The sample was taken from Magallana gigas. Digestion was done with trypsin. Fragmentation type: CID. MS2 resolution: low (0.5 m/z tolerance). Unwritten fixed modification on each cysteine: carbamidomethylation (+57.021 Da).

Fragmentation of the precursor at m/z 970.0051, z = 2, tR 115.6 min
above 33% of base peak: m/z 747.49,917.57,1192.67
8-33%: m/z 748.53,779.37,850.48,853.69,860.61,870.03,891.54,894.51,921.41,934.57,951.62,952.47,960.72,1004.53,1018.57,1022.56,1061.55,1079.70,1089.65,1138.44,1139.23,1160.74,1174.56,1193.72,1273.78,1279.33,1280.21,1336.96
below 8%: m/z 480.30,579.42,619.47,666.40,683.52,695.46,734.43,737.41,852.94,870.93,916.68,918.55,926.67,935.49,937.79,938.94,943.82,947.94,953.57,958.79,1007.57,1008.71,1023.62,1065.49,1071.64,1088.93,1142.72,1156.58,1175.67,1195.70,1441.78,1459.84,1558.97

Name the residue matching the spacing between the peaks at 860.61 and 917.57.
Between the peaks lies a gap of 56.96, matching glycine (G), for which the residue mass is 57.02.

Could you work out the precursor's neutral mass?
The calculation (m/z − 1.00728) × 2 returns 1937.996 Da.

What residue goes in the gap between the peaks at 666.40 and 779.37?
Measured gap 112.97 versus residue mass 113.08: a match to leucine or isoleucine (L/I).

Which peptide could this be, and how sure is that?
YAICSAIAATGIPAVVM[+15.9949]SK (prob. 99%)

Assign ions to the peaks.
579.42 [y5] | 666.40 [b6] | 747.49 [y7] | 748.53 [y7 isotope] | 779.37 [b7] | 850.48 [b8] | 852.94 [y17 2+] | 860.61 [y8] | 917.57 [y9] | 918.55 [y9 isotope] | 921.41 [b9] | 1004.53 [b10-H2O] | 1018.57 [y10] | 1022.56 [b10] | 1023.62 [b10 isotope] | 1061.55 [b11-H2O] | 1071.64 [y11-H2O] | 1079.70 [b11] | 1089.65 [y11] | 1142.72 [y12-H2O] | 1160.74 [y12] | 1174.56 [b12-H2O] | 1192.67 [b12] | 1193.72 [b12 isotope] | 1273.78 [y13] | 1441.78 [b15-H2O] | 1459.84 [b15] | 1558.97 [b16]